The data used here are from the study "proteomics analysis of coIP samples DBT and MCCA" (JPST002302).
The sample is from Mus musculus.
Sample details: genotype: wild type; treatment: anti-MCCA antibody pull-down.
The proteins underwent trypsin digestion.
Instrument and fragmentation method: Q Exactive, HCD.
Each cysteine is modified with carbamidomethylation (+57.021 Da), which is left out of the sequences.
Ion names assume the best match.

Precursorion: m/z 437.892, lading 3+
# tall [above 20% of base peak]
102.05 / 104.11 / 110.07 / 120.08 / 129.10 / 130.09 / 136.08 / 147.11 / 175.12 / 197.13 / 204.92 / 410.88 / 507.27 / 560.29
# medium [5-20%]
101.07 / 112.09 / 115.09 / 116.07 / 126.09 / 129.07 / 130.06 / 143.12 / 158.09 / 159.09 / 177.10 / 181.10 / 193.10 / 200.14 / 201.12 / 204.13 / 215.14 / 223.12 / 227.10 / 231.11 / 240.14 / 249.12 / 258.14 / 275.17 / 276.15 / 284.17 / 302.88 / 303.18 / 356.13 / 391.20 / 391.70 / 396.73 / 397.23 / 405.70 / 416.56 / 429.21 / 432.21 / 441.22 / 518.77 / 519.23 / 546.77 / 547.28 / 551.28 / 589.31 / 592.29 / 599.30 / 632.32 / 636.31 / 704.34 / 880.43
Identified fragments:
175.12,y1 +R
303.18,y2 +Q
507.27,y4 +GF
636.31,y5 +E
880.43,y7 +PF
518.77,y8^2 +R
592.29,y9^2 +M[Oxidation]
158.09,y1-17
560.29,y9-64^2
416.56,precursor-64^3
432.21,precursor-17^3
101.07,Imm-Q
102.05,Imm-E
112.09,Imm-R-17
120.08,Imm-F
Assignment: KM[Oxidation]RPFEGFQR (very strong, 99%)
Modified residues: oxidation on M2 | Formula: C58H90N18O15S | Monoisotopic mass: 1310.6554 Da | Share of listed intensity explained: 35% | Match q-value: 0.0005 | Residues whose order the peaks leave open: P4-F5, G7-F8